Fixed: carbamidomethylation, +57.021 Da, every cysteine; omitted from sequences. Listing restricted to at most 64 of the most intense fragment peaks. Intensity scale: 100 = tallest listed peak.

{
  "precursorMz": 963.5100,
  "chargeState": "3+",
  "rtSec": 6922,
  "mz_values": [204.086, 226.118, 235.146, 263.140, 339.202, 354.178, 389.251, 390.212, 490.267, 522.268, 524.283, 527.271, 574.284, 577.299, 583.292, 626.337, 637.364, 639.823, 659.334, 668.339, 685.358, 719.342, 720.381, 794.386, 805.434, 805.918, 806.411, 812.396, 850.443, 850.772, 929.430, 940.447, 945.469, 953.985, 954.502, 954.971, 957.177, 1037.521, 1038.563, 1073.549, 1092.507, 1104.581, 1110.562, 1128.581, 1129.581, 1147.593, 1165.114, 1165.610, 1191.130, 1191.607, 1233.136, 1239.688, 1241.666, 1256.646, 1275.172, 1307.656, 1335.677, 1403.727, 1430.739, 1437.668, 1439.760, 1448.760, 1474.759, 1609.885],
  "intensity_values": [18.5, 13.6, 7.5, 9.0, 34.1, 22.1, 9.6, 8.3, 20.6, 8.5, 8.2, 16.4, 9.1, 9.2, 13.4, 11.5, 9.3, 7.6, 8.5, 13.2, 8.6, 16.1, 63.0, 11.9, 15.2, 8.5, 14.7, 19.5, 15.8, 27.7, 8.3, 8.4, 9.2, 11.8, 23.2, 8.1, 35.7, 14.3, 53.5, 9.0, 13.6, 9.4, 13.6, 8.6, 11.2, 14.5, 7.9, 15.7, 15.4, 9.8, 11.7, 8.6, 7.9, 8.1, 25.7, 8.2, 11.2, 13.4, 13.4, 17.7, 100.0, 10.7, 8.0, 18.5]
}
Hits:
1. QPIPASSMPQQIGIPTSSLTQVVHSAGR at M+1, 0.90
Calculated mass: 2886.5022 Da | Intensity explained: 64% | Backbone bonds with an ion: 14 of 27 | Source protein: Serine/threonine-protein kinase WNK1 (WNK1, Q9H4A3) | Protein positions: 1229-1256 | Taxon: Homo sapiens | Neutral mass: 2887.508 Da (M+1 peak)
Identified fragments: 1439.76: y14, 720.38: y14++, 1038.56: y20++, 957.18: p-H2O+++, 339.20: b3, 850.77: y25+++ M+1, 1275.17: y25++, 954.50: y9, 354.18: PQQ internal, 490.27: b5-NH3, 812.40: b8, 1609.89: y16, 527.27: y5, 850.44: y25+++, 1191.13: y23++, 805.43: y16++, 1147.59: y22++, 1037.52: b10, 226.12: b2, 1430.74: b14-H2O, 794.39: b8-H2O, 626.34: y6, 1335.68: b13, 1448.76: b14, 637.36: PQQIGI internal, 577.30: b6-NH3, 390.21: y4, 524.28: PQQIG internal, 1241.67: y12

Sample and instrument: Taxon: Homo sapiens. Sample details: material: glioblastoma cell line cells. Fragmented using HCD.